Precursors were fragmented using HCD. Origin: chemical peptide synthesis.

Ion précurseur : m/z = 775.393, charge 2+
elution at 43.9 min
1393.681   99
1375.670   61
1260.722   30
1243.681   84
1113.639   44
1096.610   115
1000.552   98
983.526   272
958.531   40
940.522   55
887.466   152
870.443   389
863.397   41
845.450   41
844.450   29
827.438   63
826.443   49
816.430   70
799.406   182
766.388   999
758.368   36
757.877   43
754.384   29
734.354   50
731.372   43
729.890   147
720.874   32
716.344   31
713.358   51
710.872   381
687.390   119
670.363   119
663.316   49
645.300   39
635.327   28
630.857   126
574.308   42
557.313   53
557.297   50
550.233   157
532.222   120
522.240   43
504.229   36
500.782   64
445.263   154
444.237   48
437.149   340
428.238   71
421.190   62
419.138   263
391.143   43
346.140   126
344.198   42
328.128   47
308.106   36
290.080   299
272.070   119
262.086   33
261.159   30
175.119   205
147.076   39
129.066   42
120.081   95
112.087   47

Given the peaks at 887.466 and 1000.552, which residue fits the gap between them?
The separation is 113.086, consistent with leucine or isoleucine (L/I) at residue mass 113.084.

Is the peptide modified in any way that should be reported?
Yep: carbamidomethylation on C2.

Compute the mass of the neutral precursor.
In daltons, 1548.771, from (m/z − 1.00728) × 2.

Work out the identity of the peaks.
175.119 -> y(1), 445.263 -> y(3), 574.308 -> y(4), 687.390 -> y(5), 816.430 -> y(6), 887.466 -> y(7), 444.237 -> y(7) 2+, 1000.552 -> y(8), 500.782 -> y(8) 2+, 1113.639 -> y(9), 630.857 -> y(10) 2+, 710.872 -> y(11) 2+, 290.080 -> b(2), 437.149 -> b(3), 550.233 -> b(4), 663.316 -> b(5), 734.354 -> b(6), 863.397 -> b(7), 1375.670 -> b(11), 428.238 -> y(3)-NH3, 670.363 -> y(5)-NH3, 799.406 -> y(6)-NH3, 870.443 -> y(7)-NH3, 983.526 -> y(8)-NH3, 1096.610 -> y(9)-NH3, 1243.681 -> y(10)-NH3, 272.070 -> b(2)-H2O, 419.138 -> b(3)-H2O, 532.222 -> b(4)-H2O, 645.300 -> b(5)-H2O, 716.344 -> b(6)-H2O, 262.086 -> a(2), 522.240 -> a(4), 635.327 -> a(5), 766.388 -> precursor-H2O 2+, 261.159 -> internal FL, 308.106 -> internal C[Carbamidomethyl]F, 421.190 -> internal C[Carbamidomethyl]FL, 112.087 -> imm. R-NH3, 120.081 -> imm. F

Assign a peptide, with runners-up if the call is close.
EC[Carbamidomethyl]FLLAELENRR (prob. 99%)

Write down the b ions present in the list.
b2, b3, b4, b5, b6, b7 and b11.